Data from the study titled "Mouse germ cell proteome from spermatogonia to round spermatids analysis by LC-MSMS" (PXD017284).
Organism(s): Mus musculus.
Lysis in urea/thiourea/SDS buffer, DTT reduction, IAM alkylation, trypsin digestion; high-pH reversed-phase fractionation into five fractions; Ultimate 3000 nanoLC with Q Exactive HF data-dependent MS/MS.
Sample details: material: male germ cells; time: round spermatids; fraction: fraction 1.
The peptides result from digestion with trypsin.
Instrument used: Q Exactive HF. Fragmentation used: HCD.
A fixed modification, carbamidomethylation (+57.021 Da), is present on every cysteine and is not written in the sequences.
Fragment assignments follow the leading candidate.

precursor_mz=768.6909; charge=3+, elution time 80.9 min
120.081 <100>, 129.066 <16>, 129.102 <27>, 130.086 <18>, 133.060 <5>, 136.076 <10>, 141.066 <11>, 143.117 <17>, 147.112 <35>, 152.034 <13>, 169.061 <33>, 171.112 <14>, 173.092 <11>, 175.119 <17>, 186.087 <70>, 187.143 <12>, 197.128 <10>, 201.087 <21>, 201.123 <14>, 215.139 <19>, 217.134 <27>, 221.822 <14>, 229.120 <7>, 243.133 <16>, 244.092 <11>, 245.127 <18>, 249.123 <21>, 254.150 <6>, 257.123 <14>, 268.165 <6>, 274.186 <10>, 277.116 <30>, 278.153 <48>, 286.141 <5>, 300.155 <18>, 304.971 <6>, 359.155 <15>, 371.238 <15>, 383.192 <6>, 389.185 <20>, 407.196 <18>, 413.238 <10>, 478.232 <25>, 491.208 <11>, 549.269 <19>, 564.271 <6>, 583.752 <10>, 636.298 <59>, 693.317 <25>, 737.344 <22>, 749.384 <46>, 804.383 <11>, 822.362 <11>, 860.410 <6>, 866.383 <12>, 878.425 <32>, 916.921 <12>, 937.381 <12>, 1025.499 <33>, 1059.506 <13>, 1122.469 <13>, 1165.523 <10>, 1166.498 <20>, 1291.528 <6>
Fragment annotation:
147.11: y1
278.15: y2
407.20: y3
478.23: y4
549.27: y5
636.30: y6
749.38: y7
878.43: y8
1025.50: y9
186.09: b2
257.12: b3
737.34: b7
866.38: b8
1166.50: b11
129.10: y1-18
130.09: y1-17
389.19: y3-18
860.41: y8-18
169.06: b2-17
143.12: internal GL-28
171.11: internal GL
173.09: internal AT
187.14: internal TI-28
197.13: internal TI-18
201.09: internal AE
201.12: internal IS
215.14: internal TI
243.13: internal EI
244.09: internal DQ
249.12: internal FE-28
277.12: internal FE
359.16: internal SAAE
120.08: Imm-F
Interpretation: GQATILEEDQGLFEISAAEMK + an aluminium ion in place of three protons (+23.958 Da) (site open)
Chance of being right: 90%
Alternative assignments: none in contention
Observed mass: 2303.051 Da